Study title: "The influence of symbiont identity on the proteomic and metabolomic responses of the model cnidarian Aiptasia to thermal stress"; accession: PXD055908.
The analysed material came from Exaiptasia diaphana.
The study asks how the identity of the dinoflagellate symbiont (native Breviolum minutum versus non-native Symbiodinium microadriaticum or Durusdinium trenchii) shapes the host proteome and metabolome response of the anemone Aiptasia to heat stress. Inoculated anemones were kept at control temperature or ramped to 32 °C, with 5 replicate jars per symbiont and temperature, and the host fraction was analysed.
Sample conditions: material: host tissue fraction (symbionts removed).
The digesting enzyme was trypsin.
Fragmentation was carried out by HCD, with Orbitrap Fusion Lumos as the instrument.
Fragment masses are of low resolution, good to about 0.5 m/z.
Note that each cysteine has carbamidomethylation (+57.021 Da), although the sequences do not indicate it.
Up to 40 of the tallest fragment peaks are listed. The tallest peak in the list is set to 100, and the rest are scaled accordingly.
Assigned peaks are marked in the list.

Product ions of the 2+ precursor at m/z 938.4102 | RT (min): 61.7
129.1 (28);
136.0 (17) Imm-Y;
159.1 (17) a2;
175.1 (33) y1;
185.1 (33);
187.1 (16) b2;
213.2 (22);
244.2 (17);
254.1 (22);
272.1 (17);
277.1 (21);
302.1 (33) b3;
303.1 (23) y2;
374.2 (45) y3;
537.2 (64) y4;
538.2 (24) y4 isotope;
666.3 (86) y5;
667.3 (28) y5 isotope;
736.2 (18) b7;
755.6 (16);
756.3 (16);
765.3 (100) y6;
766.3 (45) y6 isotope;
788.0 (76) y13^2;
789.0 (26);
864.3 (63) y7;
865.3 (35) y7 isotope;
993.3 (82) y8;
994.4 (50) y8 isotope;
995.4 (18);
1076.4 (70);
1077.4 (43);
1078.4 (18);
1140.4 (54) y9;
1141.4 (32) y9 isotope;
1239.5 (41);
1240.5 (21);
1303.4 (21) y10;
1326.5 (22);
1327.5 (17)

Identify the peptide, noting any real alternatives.
ADDPSSYM(ox)EVVEYAQR
Confidence: high, 99%